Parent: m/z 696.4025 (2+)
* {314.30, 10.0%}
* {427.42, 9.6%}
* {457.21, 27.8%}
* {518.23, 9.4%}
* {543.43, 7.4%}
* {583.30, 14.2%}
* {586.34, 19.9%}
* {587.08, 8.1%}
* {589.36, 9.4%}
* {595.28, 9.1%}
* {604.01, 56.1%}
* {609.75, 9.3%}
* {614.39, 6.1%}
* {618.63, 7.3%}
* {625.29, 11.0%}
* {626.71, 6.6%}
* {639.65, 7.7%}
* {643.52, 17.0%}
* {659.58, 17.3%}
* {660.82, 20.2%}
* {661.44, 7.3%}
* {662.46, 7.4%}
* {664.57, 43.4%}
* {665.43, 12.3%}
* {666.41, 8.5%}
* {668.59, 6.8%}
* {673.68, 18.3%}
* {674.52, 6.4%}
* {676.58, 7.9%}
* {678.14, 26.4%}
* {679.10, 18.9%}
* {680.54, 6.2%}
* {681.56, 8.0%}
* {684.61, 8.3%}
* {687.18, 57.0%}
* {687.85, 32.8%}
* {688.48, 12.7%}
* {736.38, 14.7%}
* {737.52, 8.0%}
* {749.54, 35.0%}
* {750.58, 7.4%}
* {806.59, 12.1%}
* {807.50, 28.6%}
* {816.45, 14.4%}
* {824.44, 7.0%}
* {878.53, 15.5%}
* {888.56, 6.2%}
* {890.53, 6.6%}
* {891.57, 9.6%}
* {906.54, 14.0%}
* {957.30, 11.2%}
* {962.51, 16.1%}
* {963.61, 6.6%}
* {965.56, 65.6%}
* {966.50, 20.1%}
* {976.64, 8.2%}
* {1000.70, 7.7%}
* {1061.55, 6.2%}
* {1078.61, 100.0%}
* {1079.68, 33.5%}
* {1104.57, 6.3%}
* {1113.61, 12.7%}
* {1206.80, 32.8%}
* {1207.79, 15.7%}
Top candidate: K[+57.0215]KLSEYGLQLR (confidence 45%); alternatively [+57.0215]-KKLSEYGLQLR (confidence 40%)
The peaks do not settle the modification site.
Annotation under the best match: b2 (314.30), b3 (427.42), y5 (586.34), y10^2 (604.01), b5-H2O (625.29), b5 (643.52), precursor-H2O^2 (687.18), y6 (749.54), y6 isotope (750.58), b6 (806.59), y7 (878.53), y8 (965.56), y8 isotope (966.50), b8 (976.64), y9-NH3 (1061.55), y9 (1078.61), y9 isotope (1079.68), b9 (1104.57), y10 (1206.80), y10 isotope (1207.79)

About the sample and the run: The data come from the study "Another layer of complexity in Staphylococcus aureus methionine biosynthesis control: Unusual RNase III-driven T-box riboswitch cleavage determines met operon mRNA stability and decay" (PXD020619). The sample material stems from Staphylococcus aureus subsp. aureus str. Newman. Sample conditions: strain: Newman; material: cells; medium: chemically defined medium without methionine; treatment: methionine addition after methionine deprivation; dose: 10 mM methionine; time: 240 min after methionine addition; method: Orbitrap Elite, label-free. The proteins underwent trypsin digestion. Fragmentation | CID. The fragment scans are low resolution (about ±0.5 m/z).